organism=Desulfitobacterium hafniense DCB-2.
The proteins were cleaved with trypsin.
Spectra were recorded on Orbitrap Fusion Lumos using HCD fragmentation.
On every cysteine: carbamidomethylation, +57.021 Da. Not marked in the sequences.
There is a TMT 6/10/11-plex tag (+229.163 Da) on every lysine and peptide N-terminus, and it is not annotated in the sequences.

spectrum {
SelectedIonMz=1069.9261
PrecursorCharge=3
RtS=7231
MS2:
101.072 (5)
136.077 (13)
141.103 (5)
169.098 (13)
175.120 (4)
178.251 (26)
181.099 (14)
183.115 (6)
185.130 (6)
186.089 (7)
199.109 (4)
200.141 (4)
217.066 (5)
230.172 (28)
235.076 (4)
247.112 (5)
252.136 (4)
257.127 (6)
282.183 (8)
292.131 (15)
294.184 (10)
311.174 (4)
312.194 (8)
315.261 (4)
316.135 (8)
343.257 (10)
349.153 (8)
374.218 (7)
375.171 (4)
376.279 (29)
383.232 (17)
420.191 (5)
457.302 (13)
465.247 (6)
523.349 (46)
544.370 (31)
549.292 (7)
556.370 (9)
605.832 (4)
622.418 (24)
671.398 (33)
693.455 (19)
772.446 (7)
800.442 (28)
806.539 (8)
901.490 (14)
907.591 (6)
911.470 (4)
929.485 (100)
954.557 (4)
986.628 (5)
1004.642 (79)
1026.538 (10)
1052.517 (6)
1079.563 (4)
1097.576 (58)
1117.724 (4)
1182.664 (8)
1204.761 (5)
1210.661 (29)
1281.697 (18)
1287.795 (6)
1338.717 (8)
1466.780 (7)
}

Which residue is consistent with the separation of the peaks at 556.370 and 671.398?
A gap of 115.028 fits aspartate (D), residue mass 115.027.

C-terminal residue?
Lysine, symbol K.

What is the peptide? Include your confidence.
LNVDEEPAIAGQYQVM[Oxidation]SIPTLAVFK
Confidence: firm

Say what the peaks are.
929.49 b6 | 1004.64 y7 | 1097.58 b8 | 523.35 y2 | 671.40 b4 | 376.28 y1 | 1210.66 b9 | 230.17 intact tag | 800.44 b5 | 622.42 y3 | 693.46 y4 | 1281.70 b10 | 383.23 PTLA internal | 292.13 QY internal | 901.49 a6 | 181.10 PT-18 internal | 136.08 imm(Y) | 169.10 PA internal | 457.30 b2 | 1026.54 b7 | 343.26 b1 | 294.18 IPT-18 internal | 556.37 b3 | 312.19 IPT internal | 349.15 GQY internal | 282.18 PAI internal | 1338.72 b11 | 806.54 y5 | 1182.66 a9 | 772.45 a5 | 186.09 GQ internal | 1466.78 b12 | 185.13 AI internal | 1287.80 y10-64 | 257.13 AGQ internal | 907.59 y6 | 101.07 imm(Q) | 247.11 VM[Oxidation] internal | 217.07 M[Oxidation]S-18 internal | 420.19 QYQ internal | 1204.76 y9 | 141.10 PA-28 internal | 986.63 y7-18 | 199.11 PT internal | 911.47 b6-18 | 1079.56 b8-18 | 315.26 a1 | 235.08 M[Oxidation]S internal | 1117.72 y8 | 375.17 QVM[Oxidation] internal